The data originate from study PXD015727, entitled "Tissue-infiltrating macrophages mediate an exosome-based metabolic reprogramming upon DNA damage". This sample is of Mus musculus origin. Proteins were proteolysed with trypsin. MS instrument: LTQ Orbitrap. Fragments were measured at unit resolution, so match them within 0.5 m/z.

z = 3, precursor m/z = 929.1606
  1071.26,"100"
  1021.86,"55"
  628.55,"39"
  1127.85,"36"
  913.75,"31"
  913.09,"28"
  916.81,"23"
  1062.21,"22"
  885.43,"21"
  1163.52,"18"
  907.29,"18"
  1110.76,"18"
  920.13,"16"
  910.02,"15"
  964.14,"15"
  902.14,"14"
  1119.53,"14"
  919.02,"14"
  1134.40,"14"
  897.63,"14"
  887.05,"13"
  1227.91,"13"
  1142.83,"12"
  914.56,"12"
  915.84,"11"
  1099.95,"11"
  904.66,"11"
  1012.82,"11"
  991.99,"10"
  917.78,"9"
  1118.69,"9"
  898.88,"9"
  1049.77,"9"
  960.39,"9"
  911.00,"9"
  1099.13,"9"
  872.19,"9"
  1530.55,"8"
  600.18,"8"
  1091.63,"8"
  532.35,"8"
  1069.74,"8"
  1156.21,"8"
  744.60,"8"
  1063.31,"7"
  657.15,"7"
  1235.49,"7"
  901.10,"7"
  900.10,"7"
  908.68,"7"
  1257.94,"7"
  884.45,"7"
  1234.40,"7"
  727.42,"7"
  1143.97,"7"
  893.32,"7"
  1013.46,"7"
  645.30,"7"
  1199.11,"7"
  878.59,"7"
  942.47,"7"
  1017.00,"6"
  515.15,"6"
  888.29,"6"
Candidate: (+57.02)-GGC(+57.02)EAIVDTGTSLLVGPVEEVKELQK
Match probability: 30%
Alternative assignments: none
Peak assignments: 532.35 [b5], 600.18 [y10^2], 628.55 [y11^2], 727.42 [y6-NH3], 744.60 [y6], 872.19 [y24^3], 885.43 [y16^2 or y25-H2O^3], 904.66 [y17-H2O^2], 913.75 [y17^2], 942.47 [b9-H2O], 960.39 [b9], 964.14 [y18^2], 1021.86 [y19^2 or b20^2], 1062.21 [b21-H2O^2 or y20-H2O^2], 1071.26 [y20^2 or b21^2], 1118.69 [y21-H2O^2 or b11], 1127.85 [y21^2], 1163.52 [y22^2], 1227.91 [y23^2]